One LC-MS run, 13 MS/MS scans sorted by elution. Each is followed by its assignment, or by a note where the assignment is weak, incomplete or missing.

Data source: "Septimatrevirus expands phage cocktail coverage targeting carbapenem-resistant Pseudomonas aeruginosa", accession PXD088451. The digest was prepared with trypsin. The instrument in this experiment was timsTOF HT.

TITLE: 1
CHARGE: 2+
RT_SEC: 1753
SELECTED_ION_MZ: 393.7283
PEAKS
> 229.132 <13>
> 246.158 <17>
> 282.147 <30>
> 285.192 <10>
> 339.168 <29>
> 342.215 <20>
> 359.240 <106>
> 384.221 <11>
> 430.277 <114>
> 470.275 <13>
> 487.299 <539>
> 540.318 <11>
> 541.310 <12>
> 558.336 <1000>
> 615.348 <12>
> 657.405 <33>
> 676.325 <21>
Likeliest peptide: EVAGAIAR
Confidence: very strong
Calculated monoisotopic mass: 785.4396 Da
Source protein: Baseplate protein J-like barrel domain-containing protein (A0A6M4B7M4)
Protein positions: 359-366
Peak labels:
558.336,y6
487.299,y5
430.277,y4
359.240,y3
657.405,y7
282.147,b3-H2O
339.168,b4-H2O
342.215,y3-NH3
246.158,y2
470.275,y5-NH3
229.132,y2-NH3
541.310,y6-NH3

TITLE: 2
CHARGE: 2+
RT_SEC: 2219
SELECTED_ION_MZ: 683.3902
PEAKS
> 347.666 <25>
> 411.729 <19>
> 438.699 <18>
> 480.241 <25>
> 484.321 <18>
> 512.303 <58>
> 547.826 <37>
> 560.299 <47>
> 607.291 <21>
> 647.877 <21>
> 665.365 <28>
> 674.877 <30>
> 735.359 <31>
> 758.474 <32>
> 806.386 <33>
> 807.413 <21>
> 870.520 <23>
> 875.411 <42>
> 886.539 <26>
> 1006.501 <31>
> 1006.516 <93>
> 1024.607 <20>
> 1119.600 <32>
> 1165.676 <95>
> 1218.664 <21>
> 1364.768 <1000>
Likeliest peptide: AQAAHQQASLLVK isolated at M+1
Confidence: very strong
Calculated monoisotopic mass: 1363.7572 Da
Peak labels:
1364.768,precursor
1165.676,y11
512.303,y9++
560.299,b11++
875.411,b9-H2O
547.826,y10++
806.386,b8
758.474,y7
1119.600,b11
1006.501,b10
735.359,b7
886.539,y8
607.291,b6
1218.664,b12
438.699,b9-NH3++

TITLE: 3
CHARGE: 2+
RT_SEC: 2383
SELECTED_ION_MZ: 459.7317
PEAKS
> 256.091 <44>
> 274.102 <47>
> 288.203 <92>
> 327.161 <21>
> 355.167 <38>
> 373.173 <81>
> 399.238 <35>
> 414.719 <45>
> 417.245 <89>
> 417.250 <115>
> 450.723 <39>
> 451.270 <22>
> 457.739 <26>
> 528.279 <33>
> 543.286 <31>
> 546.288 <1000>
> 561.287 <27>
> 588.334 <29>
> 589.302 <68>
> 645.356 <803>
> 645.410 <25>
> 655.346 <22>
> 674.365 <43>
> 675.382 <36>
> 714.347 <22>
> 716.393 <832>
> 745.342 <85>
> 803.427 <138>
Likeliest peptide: DSAVEELR
Confidence: very strong
Calculated monoisotopic mass: 917.4454 Da
Source protein: Virion protein (A0A6M4B745)
Protein positions: 214-221
Peak labels:
546.288,y4
716.393,y6
645.356,y5
803.427,y7
288.203,y2
417.245,y3
373.173,b4
274.102,b3
256.091,b3-H2O
450.723,precursor-H2O++
399.238,y3-H2O
528.279,y4-H2O

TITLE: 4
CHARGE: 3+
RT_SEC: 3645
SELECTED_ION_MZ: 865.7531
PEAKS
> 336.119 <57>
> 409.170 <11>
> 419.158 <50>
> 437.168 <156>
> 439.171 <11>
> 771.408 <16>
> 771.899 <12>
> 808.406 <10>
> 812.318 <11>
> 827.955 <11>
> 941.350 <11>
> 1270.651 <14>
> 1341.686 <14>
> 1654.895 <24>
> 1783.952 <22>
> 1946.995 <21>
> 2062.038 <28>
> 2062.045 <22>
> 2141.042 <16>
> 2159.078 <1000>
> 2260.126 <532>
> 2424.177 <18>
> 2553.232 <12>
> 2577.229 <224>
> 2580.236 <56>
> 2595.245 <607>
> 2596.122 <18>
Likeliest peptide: DGYTPDYEISLASNNPQAK(cam)AVER
Confidence: very weak
Peak labels:
2159.078,y19
2595.245,precursor
2260.126,y20
437.168,b4
336.119,b3
419.158,b4-H2O
2062.038,y18
1654.895,y15
1783.952,y16
1946.995,y17
2141.042,y19-H2O
771.408,y14++
1341.686,y12
1270.651,y11
409.170,a4
827.955,y15++
941.350,b8
812.318,b7
808.406,y21+++

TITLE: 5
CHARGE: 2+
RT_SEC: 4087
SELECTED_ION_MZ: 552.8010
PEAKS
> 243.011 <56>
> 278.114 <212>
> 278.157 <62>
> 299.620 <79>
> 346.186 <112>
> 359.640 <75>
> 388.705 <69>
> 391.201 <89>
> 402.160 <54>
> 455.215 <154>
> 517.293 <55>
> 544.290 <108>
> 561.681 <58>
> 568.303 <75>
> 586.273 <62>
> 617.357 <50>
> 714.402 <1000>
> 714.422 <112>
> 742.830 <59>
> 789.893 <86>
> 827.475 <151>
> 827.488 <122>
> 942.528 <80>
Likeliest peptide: YNIPELDIK
Confidence: moderate
Peak labels:
714.402,y6
278.114,b2
455.215,PELD internal
827.488,y7
544.290,precursor-NH3++
391.201,b3
568.303,PELDI internal
617.357,y5

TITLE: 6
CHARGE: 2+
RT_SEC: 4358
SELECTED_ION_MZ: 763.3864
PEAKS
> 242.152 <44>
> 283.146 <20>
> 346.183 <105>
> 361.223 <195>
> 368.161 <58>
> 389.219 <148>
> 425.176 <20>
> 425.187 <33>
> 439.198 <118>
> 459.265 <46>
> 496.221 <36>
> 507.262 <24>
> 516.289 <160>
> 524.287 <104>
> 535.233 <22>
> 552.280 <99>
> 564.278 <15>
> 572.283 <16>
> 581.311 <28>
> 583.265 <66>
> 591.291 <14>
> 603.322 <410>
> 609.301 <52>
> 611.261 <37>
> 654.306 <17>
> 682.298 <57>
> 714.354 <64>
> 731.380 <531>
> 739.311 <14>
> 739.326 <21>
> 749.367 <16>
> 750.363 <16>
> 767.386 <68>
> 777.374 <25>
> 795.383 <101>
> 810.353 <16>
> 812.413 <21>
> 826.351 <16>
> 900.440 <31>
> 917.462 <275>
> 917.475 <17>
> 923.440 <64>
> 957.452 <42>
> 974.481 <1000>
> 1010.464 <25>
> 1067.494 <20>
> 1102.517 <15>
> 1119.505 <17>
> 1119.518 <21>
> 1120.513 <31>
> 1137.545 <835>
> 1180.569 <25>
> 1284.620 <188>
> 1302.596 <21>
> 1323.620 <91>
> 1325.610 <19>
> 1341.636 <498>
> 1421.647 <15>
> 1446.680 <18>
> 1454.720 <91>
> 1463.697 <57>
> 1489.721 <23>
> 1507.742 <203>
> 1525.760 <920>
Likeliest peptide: AIGFYGWQSGLGNR
Confidence: very strong
Calculated monoisotopic mass: 1524.7474 Da
Source protein: Capsid and scaffold protein (A0A6M4B771)
Protein positions: 193-206
Peak labels:
974.481,y9
1525.760,precursor
1137.545,y10
731.380,y7
1341.636,y12
603.322,y6
917.462,y8
361.223,a4
1284.620,y11
516.289,y5
389.219,b4
346.183,y3
524.287,a5
795.383,b7
552.280,b5
1323.620,y12-H2O
1454.720,y13
767.386,a7
923.440,b8
714.354,y7-NH3
368.161,GFY internal
609.301,b6
459.265,y4
242.152,b3
957.452,y9-NH3
1120.513,y10-NH3
900.440,y8-NH3
581.311,a6
1180.569,b11
1010.464,b9
777.374,b7-H2O
535.233,YGWQ internal
1067.494,b10
591.291,b6-H2O

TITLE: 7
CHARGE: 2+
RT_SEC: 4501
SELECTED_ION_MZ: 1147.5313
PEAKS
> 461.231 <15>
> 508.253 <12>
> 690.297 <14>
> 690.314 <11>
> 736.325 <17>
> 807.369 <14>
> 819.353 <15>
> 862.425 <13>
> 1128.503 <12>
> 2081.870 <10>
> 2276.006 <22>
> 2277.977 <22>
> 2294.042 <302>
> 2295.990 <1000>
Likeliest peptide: ASDPLSSTTWEEQPAWSVM(ox)R
Confidence: weak
Peak labels:
2294.042,precursor
862.425,y7
508.253,y4

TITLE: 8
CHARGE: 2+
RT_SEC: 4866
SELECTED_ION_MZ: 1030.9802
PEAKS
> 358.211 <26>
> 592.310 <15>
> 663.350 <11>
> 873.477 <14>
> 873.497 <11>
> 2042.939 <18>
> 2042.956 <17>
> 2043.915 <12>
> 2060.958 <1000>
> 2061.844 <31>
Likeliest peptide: VN(deam)GYFC(cam)QGFNPIASFPNK
Confidence: weak
Peak labels:
2060.958,precursor
358.211,y3
592.310,y5
873.477,y8
663.350,y6

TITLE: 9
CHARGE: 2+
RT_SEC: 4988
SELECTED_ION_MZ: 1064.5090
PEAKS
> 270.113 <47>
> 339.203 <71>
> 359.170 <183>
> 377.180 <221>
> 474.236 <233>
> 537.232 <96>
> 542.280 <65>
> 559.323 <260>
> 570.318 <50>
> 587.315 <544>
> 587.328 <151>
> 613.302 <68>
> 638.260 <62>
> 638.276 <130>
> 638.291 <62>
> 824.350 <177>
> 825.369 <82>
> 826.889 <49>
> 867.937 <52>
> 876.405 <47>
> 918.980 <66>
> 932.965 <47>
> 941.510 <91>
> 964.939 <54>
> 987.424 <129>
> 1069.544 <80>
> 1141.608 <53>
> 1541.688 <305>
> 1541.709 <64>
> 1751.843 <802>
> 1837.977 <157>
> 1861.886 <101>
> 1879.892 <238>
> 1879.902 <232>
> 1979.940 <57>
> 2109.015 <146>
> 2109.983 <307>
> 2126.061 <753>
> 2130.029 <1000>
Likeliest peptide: FTQPLPTGVEAYWTGDW(diox)K
Confidence: strong
Calculated monoisotopic mass: 2126.9949 Da
Source protein: Uncharacterized protein (A0A6M4B741)
Protein positions: 410-427
Peak labels:
1751.843,y15
587.315,b5
1541.688,y13
559.323,a5
1879.892,y16
474.236,b4
377.180,b3
359.170,b3-H2O
824.350,y6
638.276,y5
987.424,y7
1861.886,y16-H2O
537.232,y4
941.510,b9
339.203,QPL internal
1141.608,b11
876.405,y15++

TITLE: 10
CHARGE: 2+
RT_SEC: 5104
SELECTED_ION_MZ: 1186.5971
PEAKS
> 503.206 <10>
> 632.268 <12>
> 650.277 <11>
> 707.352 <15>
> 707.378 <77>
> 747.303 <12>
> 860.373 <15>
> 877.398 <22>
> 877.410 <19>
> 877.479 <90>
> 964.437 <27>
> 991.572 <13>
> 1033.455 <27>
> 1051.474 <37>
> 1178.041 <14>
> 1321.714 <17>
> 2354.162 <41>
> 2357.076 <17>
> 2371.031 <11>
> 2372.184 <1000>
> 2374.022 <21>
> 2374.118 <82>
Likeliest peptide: GTQDTFNLSSPAYIGLPTSGAFK
Confidence: strong
Calculated monoisotopic mass: 2371.1696 Da
Source protein: Baseplate J family protein (A0AB39AI81)
Protein positions: 442-464
Peak labels:
2372.184,precursor
877.479,y9
707.378,y7
1051.474,b10
1033.455,b10-H2O
964.437,b9
877.410,b8
1321.714,y13
860.373,b8-NH3
747.303,b7-NH3
632.268,b6-H2O
650.277,b6
503.206,b5

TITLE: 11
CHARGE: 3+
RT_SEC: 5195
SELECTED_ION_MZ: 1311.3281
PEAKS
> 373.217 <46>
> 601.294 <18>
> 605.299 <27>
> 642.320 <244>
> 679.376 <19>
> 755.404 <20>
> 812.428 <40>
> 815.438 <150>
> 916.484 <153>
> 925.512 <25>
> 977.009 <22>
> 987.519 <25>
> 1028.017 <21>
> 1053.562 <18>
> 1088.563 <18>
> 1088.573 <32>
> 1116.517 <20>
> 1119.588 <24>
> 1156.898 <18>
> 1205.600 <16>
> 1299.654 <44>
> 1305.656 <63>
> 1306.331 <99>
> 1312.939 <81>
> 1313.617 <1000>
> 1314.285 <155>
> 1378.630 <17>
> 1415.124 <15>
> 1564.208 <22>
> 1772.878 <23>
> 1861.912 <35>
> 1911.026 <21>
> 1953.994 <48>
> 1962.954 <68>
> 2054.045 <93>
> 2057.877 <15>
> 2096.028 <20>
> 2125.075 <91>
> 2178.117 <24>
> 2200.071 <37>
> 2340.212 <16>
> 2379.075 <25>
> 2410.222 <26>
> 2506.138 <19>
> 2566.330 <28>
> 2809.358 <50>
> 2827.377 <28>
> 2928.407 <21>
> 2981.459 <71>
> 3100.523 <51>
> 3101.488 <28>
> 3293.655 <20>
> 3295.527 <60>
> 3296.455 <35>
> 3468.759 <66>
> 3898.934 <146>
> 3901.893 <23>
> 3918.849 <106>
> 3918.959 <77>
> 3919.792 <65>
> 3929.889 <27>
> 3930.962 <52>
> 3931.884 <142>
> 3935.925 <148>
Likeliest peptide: LGM(ox)SSANSPNNLYNLTIATPTSTTYTLTATPINSQTR isolated at M+1
Confidence: moderate
Competing matches: LGM(ox)SSAN(deam)SPNNLYNLTIATPTSTTYTLTATPINSQTR [very weak]
The extra dalton could be deamidation or an isotope peak.
Peak labels (best match):
916.484,y8
815.438,y7
2054.045,y19
2125.075,y20
3930.962,precursor
1088.573,y10
2566.330,y24
605.299,y5
987.519,y9
1119.588,y21++
977.009,y18++

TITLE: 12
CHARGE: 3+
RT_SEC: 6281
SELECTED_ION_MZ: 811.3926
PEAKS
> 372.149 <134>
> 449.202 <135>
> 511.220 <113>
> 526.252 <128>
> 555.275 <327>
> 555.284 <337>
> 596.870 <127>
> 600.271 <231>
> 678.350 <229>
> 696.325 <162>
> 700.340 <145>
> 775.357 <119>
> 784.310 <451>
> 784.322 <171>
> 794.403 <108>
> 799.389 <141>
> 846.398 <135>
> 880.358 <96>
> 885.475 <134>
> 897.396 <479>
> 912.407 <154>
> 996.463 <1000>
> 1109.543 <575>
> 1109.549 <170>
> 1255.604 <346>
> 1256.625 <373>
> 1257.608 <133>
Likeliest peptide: NQEPEDALVLFVEDVNAAVDGST
Confidence: strong
Calculated monoisotopic mass: 2431.1391 Da
Source protein: Capsid and scaffold protein (A0A6M4B771)
Protein positions: 309-331
Peak labels:
996.463,b9
897.396,b8
784.310,b7
1256.625,b11
1109.549,b10
372.149,b3
526.252,PEDAL internal

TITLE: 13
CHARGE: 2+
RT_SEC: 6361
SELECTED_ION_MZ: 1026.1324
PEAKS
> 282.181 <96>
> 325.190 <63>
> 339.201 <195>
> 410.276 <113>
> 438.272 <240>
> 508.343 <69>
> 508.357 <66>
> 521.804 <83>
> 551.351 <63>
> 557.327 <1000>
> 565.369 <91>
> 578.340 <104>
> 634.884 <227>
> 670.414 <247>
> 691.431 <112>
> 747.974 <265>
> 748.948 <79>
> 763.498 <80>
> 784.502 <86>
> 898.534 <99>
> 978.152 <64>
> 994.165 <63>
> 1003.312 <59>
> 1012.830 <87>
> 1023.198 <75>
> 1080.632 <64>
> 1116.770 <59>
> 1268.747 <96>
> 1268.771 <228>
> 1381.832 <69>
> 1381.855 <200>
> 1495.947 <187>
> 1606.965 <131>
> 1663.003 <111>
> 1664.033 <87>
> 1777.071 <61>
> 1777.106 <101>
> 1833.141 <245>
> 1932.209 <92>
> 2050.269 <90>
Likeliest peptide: LLPIANLYSLAVLLPALGVT
Confidence: strong
Calculated monoisotopic mass: 2050.2442 Da
Peak labels:
557.327,y6
670.414,y7
1833.141,b18
438.272,PALGV internal
1268.771,b12
1381.855,b13
339.201,PALG internal
1663.003,b16
898.534,b8
282.181,PIA internal
1932.209,b19
508.343,b5
1080.632,b10-H2O